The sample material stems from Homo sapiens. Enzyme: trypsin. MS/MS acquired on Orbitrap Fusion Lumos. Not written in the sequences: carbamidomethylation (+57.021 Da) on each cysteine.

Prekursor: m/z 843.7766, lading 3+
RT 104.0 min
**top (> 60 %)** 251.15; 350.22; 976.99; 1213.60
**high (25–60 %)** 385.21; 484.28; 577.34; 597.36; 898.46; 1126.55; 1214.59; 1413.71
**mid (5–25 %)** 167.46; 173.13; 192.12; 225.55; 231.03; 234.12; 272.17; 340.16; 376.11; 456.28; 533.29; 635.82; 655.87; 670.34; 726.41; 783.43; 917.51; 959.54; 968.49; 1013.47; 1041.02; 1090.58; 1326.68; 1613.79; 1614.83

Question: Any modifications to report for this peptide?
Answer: Nope.

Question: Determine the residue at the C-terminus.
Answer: R (arginine).

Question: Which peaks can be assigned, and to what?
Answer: 251.15 [b2] | 272.17 [y2] | 340.16 [int(PGGQ)] | 350.22 [b3] | 533.29 [y4] | 577.34 [b6] | 670.34 [y5] | 783.43 [y6] | 898.46 [y7] | 968.49 [y18-NH3(2+)] | 976.99 [y18(2+)] | 1013.47 [y8] | 1041.02 [y20(2+)] | 1090.58 [y21(2+)] | 1126.55 [y9] | 1213.60 [y10] | 1326.68 [y11] | 1413.71 [y12] | 1614.83 [b17-NH3]

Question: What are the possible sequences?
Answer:
1. LHVVGAPGGQSLSLSLDDLHNFPR (99%)

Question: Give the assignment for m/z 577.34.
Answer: m/z 577.34: b6, the first 6 residues (LHVVGA), charge 1+.

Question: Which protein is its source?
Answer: Sulfite oxidase, mitochondrial (SUOX, P51687), residues 232 to 255.

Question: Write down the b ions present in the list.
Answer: b2, b3 and b6.